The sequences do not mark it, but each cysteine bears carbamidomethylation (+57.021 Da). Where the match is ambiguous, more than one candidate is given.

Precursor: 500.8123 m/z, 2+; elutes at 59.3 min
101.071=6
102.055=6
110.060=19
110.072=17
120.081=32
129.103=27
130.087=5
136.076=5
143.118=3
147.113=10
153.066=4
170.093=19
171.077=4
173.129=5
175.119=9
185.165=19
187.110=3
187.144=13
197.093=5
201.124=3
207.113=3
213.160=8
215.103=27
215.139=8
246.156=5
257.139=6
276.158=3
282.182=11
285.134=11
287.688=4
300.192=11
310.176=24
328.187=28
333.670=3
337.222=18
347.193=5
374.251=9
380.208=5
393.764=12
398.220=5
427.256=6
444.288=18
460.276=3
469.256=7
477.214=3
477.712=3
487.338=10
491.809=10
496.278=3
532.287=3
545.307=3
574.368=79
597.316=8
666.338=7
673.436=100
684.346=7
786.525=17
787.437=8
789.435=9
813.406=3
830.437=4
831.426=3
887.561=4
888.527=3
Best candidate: (ac)-ATIVSIKAR, 99%
Modifications: acetylation on the N-terminus
Elemental formula: C44H81N13O13
Monoisotopic mass: 999.6077 Da
Explained intensity: 62%
Precursor neutral mass: 999.610 Da
Residues whose order the peaks leave open: none
Assignments: 173.13 (int(SI-CO)), 175.12 (y1), 185.17 (int(IV-CO)), 187.11 (a2), 187.14 (int(TI-CO)), 197.09 (b2-H2O), 201.12 (int(SI)), 213.16 (int(IV)), 215.10 (b2), 215.14 (int(TI)), 246.16 (y2), 287.69 (y5^2+), 300.19 (a3), 310.18 (b3-H2O), 328.19 (b3), 337.22 (y6^2+), 374.25 (y3), 393.76 (y7^2+), 427.26 (b4), 444.29 (y8^2+), 487.34 (y4), 491.81 (precursor-H2O^2+), 496.28 (b5-H2O), 574.37 (y5), 673.44 (y6), 786.53 (y7), 887.56 (y8)

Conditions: Sample details: material: tempeh; extract: SDS lysate, S-Trap tryptic peptides. Proteolytic enzyme: trypsin. The instrument in this experiment was Orbitrap Exploris 480; ions were fragmented by HCD.